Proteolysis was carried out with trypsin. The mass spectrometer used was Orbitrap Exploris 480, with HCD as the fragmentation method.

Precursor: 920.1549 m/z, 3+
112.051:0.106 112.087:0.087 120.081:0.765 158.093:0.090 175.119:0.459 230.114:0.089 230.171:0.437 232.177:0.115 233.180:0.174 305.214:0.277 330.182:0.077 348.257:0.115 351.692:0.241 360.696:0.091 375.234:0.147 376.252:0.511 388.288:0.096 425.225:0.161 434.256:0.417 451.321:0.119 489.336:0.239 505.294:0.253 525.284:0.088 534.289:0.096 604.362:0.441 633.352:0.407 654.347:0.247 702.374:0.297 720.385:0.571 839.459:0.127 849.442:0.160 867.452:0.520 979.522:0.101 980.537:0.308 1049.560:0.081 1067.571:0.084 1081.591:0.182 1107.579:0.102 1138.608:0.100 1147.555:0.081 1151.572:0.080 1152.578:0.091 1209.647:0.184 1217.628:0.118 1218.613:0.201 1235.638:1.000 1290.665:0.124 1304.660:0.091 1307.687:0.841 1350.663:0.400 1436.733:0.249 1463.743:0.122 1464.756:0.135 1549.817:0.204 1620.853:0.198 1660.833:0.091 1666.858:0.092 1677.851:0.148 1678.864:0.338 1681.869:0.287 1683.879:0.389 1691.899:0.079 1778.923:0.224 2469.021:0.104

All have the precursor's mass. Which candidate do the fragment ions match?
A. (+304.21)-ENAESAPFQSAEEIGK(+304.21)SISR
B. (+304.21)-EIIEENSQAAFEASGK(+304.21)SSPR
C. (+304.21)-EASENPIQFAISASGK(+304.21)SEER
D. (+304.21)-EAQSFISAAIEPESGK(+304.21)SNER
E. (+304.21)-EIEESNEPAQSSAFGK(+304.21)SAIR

Answer: D ((+304.21)-EAQSFISAAIEPESGK(+304.21)SNER). Matched b and y ion counts: 3 for A, 2 for B, 3 for C, 18 for D and 2 for E.

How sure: 99%
Marked peaks: 112.087 imm(R-NH3); 120.081 imm(F); 158.093 y(1)-NH3+; 175.119 y(1)+; 230.114 int SAA; 305.214 tag ion; 434.256 b(1)+; 505.294 b(2)+; 633.352 b(3)+; 654.347 y(9)++; 702.374 b(4)-H2O+; 720.385 b(4)+; 839.459 a(5)+; 849.442 b(5)-H2O+; 867.452 b(5)+; 980.537 b(6)+; 1049.560 b(7)-H2O+; 1067.571 b(7)+; 1081.591 y(7)+; 1138.608 b(8)+; 1209.647 b(9)+; 1290.665 y(9)-NH3+; 1307.687 y(9)+; 1436.733 y(10)+; 1549.817 y(11)+; 1620.853 y(12)+; 1660.833 b(13)-NH3+; 1691.899 y(13)+; 1778.923 y(14)+